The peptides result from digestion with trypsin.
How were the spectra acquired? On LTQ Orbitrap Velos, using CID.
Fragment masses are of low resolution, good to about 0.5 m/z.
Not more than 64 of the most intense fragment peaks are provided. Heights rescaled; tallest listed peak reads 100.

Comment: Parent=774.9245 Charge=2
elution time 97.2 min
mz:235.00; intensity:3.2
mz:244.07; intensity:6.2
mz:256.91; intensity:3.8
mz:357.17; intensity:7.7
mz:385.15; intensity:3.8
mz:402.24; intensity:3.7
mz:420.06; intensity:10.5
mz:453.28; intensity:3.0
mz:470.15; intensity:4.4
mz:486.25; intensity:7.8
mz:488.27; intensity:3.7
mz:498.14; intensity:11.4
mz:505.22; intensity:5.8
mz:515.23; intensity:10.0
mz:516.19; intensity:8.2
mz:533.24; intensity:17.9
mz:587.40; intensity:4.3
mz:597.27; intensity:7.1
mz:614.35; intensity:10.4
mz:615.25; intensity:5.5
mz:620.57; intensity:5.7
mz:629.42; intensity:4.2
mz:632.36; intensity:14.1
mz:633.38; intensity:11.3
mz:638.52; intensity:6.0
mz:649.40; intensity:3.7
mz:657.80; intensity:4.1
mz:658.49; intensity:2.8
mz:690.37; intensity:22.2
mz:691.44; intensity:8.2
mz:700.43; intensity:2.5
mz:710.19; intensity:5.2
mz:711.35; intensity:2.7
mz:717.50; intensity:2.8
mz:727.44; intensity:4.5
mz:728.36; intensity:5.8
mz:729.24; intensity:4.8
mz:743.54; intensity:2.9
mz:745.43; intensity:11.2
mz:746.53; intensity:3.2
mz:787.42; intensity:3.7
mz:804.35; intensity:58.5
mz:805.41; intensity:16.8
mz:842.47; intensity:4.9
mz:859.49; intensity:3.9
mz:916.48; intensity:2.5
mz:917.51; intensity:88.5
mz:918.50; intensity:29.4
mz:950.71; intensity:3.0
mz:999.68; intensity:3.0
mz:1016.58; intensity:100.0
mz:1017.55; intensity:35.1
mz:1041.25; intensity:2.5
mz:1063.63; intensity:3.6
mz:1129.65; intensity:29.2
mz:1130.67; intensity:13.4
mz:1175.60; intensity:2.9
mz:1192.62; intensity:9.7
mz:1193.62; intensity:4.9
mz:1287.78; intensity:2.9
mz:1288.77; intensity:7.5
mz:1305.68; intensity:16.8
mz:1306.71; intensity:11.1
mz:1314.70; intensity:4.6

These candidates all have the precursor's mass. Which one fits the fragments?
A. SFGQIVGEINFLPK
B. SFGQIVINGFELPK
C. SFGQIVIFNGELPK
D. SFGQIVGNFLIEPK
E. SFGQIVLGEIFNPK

Option B, SFGQIVINGFELPK.

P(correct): 99%
Assigned peaks:
m/z 1016.58: y(9)+
m/z 917.51: y(8)+
m/z 804.35: y(7)+
m/z 1017.55: y(9)+ iso1
m/z 918.50: y(8)+ iso1
m/z 1129.65: y(10)+
m/z 690.37: y(6)+
m/z 533.24: b(5)+
m/z 1305.68: b(12)+
m/z 805.41: y(7)+ iso1
m/z 632.36: b(6)+
m/z 1130.67: y(10)+ iso1
m/z 633.38: y(5)+
m/z 745.43: b(7)+
m/z 1306.71: b(12)+ iso1
m/z 420.06: b(4)+
m/z 614.35: b(6)-H2O+
m/z 515.23: b(5)-H2O+
m/z 1192.62: b(11)+
m/z 691.44: y(6)+ iso1
m/z 486.25: y(4)+
m/z 357.17: y(3)+
m/z 1288.77: b(12)-NH3+
m/z 244.07: y(2)+
m/z 728.36: b(7)-NH3+
m/z 505.22: a(5)+
m/z 1193.62: b(11)+ iso1
m/z 842.47: b(8)-NH3+
m/z 1314.70: y(12)+
m/z 727.44: b(7)-H2O+
m/z 629.42: y(11)++
m/z 859.49: b(8)+
m/z 787.42: y(7)-NH3+
m/z 402.24: b(4)-H2O+
m/z 1063.63: b(10)+
m/z 746.53: b(7)+ iso1
m/z 235.00: b(2)+
m/z 1175.60: b(11)-NH3+
m/z 1287.78: b(12)-H2O+
m/z 717.50: a(7)+
m/z 916.48: b(9)+